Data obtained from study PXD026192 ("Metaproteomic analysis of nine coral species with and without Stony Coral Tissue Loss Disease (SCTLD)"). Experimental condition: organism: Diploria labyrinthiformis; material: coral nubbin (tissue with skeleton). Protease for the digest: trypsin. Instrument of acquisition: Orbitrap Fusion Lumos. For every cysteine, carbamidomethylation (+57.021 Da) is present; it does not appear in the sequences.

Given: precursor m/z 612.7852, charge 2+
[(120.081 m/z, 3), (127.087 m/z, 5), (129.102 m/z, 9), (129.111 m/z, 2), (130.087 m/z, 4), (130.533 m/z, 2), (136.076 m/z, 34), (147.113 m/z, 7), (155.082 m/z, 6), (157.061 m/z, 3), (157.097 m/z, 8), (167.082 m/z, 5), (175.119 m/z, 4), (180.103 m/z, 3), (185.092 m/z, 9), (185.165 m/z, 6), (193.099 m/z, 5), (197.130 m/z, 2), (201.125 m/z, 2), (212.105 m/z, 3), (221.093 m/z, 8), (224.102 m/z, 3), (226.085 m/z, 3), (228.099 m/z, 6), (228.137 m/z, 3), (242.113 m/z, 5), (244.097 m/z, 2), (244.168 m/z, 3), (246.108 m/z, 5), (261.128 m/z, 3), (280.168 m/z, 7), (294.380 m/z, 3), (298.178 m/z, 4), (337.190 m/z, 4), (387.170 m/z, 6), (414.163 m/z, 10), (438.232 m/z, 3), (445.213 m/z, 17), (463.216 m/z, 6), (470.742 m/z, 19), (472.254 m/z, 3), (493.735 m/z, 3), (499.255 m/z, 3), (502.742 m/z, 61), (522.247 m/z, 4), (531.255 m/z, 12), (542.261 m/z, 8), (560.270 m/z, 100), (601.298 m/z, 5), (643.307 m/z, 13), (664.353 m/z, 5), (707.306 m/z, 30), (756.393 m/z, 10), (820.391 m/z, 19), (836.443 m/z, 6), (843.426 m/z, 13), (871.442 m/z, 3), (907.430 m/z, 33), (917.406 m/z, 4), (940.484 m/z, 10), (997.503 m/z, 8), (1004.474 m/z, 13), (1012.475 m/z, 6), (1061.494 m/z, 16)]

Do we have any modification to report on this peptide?
Yes. Modification entry: oxidation on M6.

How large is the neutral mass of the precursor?
By the relation M = (m/z − 1.00728) × 2, M is 1223.556 Da.

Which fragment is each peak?
int. GP-28	127.087
y1-18	129.102
y1-17	130.087
imm. Y	136.076
y1	147.113
int. GP	155.082
int. PS-28	157.097
int. PS-18	167.082
int. PS	185.092
a2	193.099
int. SL	201.125
int. PGG	212.105
b2	221.093
int. GPS-18	224.102
int. GPS	242.113
int. LM[Oxidation]	261.128
int. PSL-18	280.168
int. PSL	298.178
b4-18	387.170
int. PGGSD	414.163
y9-18^2	445.213
y5	463.216
y10-64^2	470.742
y10-18^2	493.735
y11-64^2	499.255
y10^2	502.742
y11-18^2	522.247
y11^2	531.255
y6-18	542.261
y6	560.270
b6-64	601.298
y7-64	643.307
y7	707.306
y8-64	756.393
y8	820.391
y9-64	843.426
y9	907.430
y10-64	940.484
y11-64	997.503
y10	1004.474
y11	1061.494

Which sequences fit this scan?
YGPSLM[Oxidation]PGGSDK (confident, 99%)

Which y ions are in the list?
y1, y5, y6, y7, y8, y9, y10 and y11.

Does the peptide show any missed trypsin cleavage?
Missed cleavages: none.

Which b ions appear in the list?
b2.

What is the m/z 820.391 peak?
The ion observed at m/z 820.391 is y8. It represents the last 8 residues (LMPGGSDK), charge 1+.